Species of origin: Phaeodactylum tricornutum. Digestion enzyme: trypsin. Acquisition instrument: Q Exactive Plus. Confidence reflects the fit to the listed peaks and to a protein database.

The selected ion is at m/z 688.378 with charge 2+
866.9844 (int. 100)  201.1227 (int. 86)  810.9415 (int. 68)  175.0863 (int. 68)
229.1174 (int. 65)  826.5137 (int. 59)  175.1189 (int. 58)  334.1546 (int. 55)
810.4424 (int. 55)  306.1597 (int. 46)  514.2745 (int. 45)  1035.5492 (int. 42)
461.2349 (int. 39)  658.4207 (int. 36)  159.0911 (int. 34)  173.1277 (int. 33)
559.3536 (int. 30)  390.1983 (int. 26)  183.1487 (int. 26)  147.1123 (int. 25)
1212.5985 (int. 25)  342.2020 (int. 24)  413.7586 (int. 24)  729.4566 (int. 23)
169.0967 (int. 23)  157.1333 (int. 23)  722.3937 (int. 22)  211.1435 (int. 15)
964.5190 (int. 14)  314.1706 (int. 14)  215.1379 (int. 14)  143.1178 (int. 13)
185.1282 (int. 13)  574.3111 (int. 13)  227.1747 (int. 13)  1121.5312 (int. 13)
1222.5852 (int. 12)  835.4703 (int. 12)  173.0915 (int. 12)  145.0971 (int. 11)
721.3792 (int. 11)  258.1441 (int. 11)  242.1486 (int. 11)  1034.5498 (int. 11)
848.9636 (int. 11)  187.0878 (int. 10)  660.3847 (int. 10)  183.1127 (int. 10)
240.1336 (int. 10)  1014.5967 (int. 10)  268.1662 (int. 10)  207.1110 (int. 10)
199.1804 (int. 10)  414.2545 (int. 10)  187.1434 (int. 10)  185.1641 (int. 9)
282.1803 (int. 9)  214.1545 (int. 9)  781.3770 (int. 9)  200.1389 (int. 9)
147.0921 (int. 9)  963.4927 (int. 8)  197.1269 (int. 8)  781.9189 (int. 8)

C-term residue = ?
Lysine (K)

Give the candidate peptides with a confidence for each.
DLIAEIFLANEK (confidence 99%)

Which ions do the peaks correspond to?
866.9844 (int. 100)[?]  201.1227 (int. 86)[a2]  810.9415 (int. 68)[?]  175.0863 (int. 68)[?]
229.1174 (int. 65)[b2]  826.5137 (int. 59)[?]  175.1189 (int. 58)[?]  334.1546 (int. 55)[?]
810.4424 (int. 55)[?]  306.1597 (int. 46)[?]  514.2745 (int. 45)[?]  1035.5492 (int. 42)[?]
461.2349 (int. 39)[y4]  658.4207 (int. 36)[?]  159.0911 (int. 34)[?]  173.1277 (int. 33)[?]
559.3536 (int. 30)[?]  390.1983 (int. 26)[y3]  183.1487 (int. 26)[?]  147.1123 (int. 25)[y1]
1212.5985 (int. 25)[b11-NH3]  342.2020 (int. 24)[b3]  413.7586 (int. 24)[?]  729.4566 (int. 23)[?]
169.0967 (int. 23)[?]  157.1333 (int. 23)[?]  722.3937 (int. 22)[?]  211.1435 (int. 15)[?]
964.5190 (int. 14)[?]  314.1706 (int. 14)[int(IAE)]  215.1379 (int. 14)[?]  143.1178 (int. 13)[?]
185.1282 (int. 13)[?]  574.3111 (int. 13)[y5]  227.1747 (int. 13)[?]  1121.5312 (int. 13)[?]
1222.5852 (int. 12)[?]  835.4703 (int. 12)[?]  173.0915 (int. 12)[?]  145.0971 (int. 11)[?]
721.3792 (int. 11)[y6]  258.1441 (int. 11)[y2-H2O]  242.1486 (int. 11)[?]  1034.5498 (int. 11)[y9]
848.9636 (int. 11)[?]  187.0878 (int. 10)[?]  660.3847 (int. 10)[?]  183.1127 (int. 10)[?]
240.1336 (int. 10)[?]  1014.5967 (int. 10)[?]  268.1662 (int. 10)[?]  207.1110 (int. 10)[?]
199.1804 (int. 10)[?]  414.2545 (int. 10)[?]  187.1434 (int. 10)[?]  185.1641 (int. 9)[?]
282.1803 (int. 9)[?]  214.1545 (int. 9)[?]  781.3770 (int. 9)[?]  200.1389 (int. 9)[?]
147.0921 (int. 9)[?]  963.4927 (int. 8)[?]  197.1269 (int. 8)[?]  781.9189 (int. 8)[?]